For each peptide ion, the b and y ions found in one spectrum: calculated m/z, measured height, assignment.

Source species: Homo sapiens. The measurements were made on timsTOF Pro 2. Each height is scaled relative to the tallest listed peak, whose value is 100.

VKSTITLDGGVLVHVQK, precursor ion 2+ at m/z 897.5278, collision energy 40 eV
315.2027 [33] = b3
374.2398 [92] = y3
416.2504 [53] = b4
511.2987 [66] = y4
529.3344 [100] = b5
723.4512 [67] = y6
743.4662 [49] = b7
858.4931 [76] = b8
915.5146 [27] = b9
936.5625 [62] = y9
1051.5895 [56] = y10
1164.6736 [56] = y11
1283.7570 [38] = b13
1378.8053 [13] = y13
1420.8158 [95] = b14
1479.8529 [15] = y14
1566.8850 [47] = y15

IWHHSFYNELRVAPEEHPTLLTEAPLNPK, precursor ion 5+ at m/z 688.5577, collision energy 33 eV
244.1656 [30] = y2
284.6763 [100] = y5^2
320.1949 [73] = y6^2
358.2085 [21] = y3
437.2296 [45] = b3
471.2926 [69] = y4
568.3453 [94] = y5
574.2885 [10] = b4
639.3824 [30] = y6
647.3743 [40] = y12^2
768.4250 [37] = y7
808.3889 [58] = b6
827.4178 [19] = b13^2
869.4727 [57] = y8
928.9913 [34] = y17^2
940.4656 [38] = b15^2
982.5568 [40] = y9
1004.9869 [45] = b16^2
1095.6409 [27] = y10
1196.6885 [47] = y11

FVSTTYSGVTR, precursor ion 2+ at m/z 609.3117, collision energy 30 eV
247.1441 [31] = b2
334.1761 [28] = b3
432.2565 [18] = y4
519.2885 [31] = y5
536.2715 [34] = b5
682.3519 [27] = y6
783.3995 [35] = y7
884.4472 [29] = y8
942.4567 [14] = b9
971.4792 [100] = y9
1070.5476 [20] = y10

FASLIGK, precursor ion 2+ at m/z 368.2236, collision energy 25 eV
204.1343 [80] = y2
306.1448 [96] = b3
317.2183 [60] = y3
430.3024 [60] = y4
517.3344 [100] = y5
588.3715 [90] = y6

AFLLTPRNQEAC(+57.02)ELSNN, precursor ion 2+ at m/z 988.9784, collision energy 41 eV
332.1969 [100] = b3
334.1357 [30] = y3
445.2809 [48] = b4
447.2198 [70] = y4
546.3286 [70] = b5
576.2624 [86] = y5
736.2930 [84] = y6
807.3301 [14] = y7
913.5254 [81] = b8
1064.4313 [16] = y9
1178.4742 [30] = y10
1241.6637 [14] = b11
1401.6943 [13] = b12
1431.6282 [47] = y12
1532.6758 [75] = y13
1643.8210 [31] = b14

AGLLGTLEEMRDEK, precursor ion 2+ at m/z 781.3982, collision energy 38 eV
242.1499 [10] = b3
276.1554 [29] = y2
355.2340 [19] = b4
391.1823 [30] = y3
412.2554 [25] = b5
513.3031 [37] = b6
547.2834 [35] = y4
626.3872 [36] = b7
678.3239 [42] = y5
755.4298 [24] = b8
807.3665 [55] = y6
884.4724 [22] = b9
936.4091 [100] = y7
1049.4932 [45] = y8
1150.5409 [19] = y9
1171.6140 [12] = b11
1207.5624 [63] = y10
1286.6409 [31] = b12
1320.6464 [53] = y11
1415.6835 [25] = b13